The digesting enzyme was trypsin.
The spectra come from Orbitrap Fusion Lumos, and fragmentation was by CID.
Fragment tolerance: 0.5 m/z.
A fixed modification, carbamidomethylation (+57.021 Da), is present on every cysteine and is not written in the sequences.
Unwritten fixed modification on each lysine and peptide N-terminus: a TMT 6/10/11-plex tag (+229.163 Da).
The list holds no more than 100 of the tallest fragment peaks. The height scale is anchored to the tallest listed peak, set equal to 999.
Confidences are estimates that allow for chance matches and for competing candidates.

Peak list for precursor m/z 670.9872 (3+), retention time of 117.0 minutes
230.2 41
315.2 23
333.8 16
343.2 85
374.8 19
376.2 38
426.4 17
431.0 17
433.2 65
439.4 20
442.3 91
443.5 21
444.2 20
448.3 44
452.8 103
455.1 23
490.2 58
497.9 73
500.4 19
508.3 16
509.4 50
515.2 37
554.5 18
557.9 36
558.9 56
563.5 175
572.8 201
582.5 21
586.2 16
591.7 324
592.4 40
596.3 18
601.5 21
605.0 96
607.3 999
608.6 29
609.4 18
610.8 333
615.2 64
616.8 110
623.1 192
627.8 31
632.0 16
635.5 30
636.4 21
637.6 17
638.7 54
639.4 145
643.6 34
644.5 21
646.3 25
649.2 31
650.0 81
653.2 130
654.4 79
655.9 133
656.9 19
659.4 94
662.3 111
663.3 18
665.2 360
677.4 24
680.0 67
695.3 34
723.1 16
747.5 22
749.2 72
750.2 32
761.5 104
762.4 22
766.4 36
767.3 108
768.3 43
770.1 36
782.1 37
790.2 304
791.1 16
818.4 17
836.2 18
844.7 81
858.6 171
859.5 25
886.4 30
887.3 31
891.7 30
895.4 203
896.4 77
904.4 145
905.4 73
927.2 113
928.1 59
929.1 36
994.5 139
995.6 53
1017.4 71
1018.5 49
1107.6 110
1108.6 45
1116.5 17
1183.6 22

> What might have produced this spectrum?
FGSSSAEVIHNYGHGGY
Conf.: confident, 99%

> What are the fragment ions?
433.2 is y4; 452.8 is y8^2+; 490.2 is y5; 509.4 is y9^2+; 558.9 is y10^2+; 572.8 is b14^3+; 591.7 is b15^3+; 610.8 is b16^3+; 623.1 is b10^2+ or y11^2+; 650.0 is y12-H2O^2+; 653.2 is y6; 665.2 is precursor-H2O^3+; 677.4 is b5-H2O; 680.0 is b11^2+; 695.3 is b5; 761.5 is b12^2+; 766.4 is b6; 767.3 is y7; 768.3 is y7 isotope; 790.2 is b13^2+; 858.6 is b14^2+; 895.4 is b7; 896.4 is b7 isotope; 904.4 is y8; 905.4 is y8 isotope; 994.5 is b8; 995.6 is b8 isotope; 1017.4 is y9; 1018.5 is y9 isotope; 1107.6 is b9; 1108.6 is b9 isotope; 1116.5 is y10

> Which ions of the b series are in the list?
b5, b6, b7, b8, b9, b11, b12, b13, b14, b15 and b16.

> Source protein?
D-amino-acid oxidase (Dao, O35078), residues 297 to 313.